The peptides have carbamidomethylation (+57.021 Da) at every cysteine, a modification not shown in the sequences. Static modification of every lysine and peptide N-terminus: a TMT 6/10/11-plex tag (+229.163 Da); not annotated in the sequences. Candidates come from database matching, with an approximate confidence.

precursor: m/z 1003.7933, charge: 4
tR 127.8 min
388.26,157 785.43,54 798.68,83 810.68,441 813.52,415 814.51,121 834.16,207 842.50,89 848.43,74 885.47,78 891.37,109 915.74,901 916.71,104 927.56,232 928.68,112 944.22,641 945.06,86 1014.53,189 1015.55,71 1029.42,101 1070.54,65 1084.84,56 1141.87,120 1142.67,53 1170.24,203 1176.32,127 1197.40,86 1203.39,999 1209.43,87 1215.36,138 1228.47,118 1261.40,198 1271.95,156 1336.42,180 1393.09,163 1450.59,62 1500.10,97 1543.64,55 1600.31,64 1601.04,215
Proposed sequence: LITKPQNLNDAYGPPSNFLEIDVSNPQTVGVGR
Probability: 90%
Alternative assignments: -
Theoretical neutral mass: 4011.1471 Da; Share of listed intensity explained: 56%; Cleavages seen: 15 of 32; From protein: Sorting nexin-3 (SNX3, O60493); Observed mass: 4011.144 Da; Stretches of unproven order: L1-D10, P14-S16, P26-V29, G30-R33
Ions assigned:
y4 388.26
b10²⁺ 798.68
y8 813.52
y8 13C 814.51
b11²⁺ 834.16
b12²⁺ 915.74
y9 927.56
y9 13C 928.68
b13²⁺ 944.22
y10 1014.53
b16²⁺ 1084.84
b17²⁺ 1141.87
y23²⁺ 1209.43
b18²⁺ 1215.36
b19²⁺ 1271.95
b20²⁺ 1336.42
b21²⁺ 1393.09
b22²⁺ 1450.59
b23²⁺ 1500.10
b24²⁺ 1543.64
b25²⁺ 1600.31

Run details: Taxon: Homo sapiens. Conditions of this sample: fraction: 2. The peptides come from proteins digested with trypsin. The peptide ions were fragmented by CID; the mass spectrometer was Orbitrap Fusion Lumos. Low-resolution MS/MS; allow 0.5 m/z on fragment masses.